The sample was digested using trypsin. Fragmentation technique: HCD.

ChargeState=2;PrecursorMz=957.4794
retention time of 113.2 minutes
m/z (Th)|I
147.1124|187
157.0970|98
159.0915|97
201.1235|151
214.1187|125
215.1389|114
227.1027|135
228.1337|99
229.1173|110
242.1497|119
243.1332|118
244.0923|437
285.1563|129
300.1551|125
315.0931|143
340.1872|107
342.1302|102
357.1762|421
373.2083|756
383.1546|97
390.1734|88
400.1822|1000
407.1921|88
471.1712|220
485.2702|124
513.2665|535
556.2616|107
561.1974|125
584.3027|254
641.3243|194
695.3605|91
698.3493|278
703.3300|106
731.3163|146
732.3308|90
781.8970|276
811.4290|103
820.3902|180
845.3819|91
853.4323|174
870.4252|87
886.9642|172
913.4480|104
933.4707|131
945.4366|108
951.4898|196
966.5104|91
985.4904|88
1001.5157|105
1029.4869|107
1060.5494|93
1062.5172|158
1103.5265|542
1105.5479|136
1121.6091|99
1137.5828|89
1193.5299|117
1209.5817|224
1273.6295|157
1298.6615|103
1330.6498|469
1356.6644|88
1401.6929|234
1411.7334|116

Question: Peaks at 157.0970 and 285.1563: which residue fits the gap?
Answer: The spacing of 128.0593 matches glutamine (Q), whose residue mass is 128.0586.

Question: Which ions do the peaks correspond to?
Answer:
mz,ion
147.1124,y1 +K
373.2083,y3 +PE
1103.5265,y9
1273.6295,y11 +GI
1330.6498,y12 +G
1401.6929,y13 +A
157.0970,b1 +(+43.01)-L
285.1563,b2 +Q
400.1822,b3 +D
513.2665,b4 +L
584.3027,b5 +A
641.3243,b6 +G
698.3493,b7 +G
811.4290,b8 +I
870.4252,y16-H2O++
383.1546,b3-NH3
485.2702,a4
201.1235,int(DL-CO)
215.1389,int(EI-CO)
227.1027,int(PE)
228.1337,int(GGI)
229.1173,int(DL)
242.1497,int(LAG)
243.1332,int(EI)
244.0923,int(QD)
300.1551,int(DLA)
340.1872,int(EIP)
342.1302,int(PED)
357.1762,int(QDL)
471.1712,int(PEDE)

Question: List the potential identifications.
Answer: (+43.01)-LQDLAGGIFPEDEIPEK
Posterior probability: 99%

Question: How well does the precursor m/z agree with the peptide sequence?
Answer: +1.3 ppm, based on a calculated m/z of 957.4782.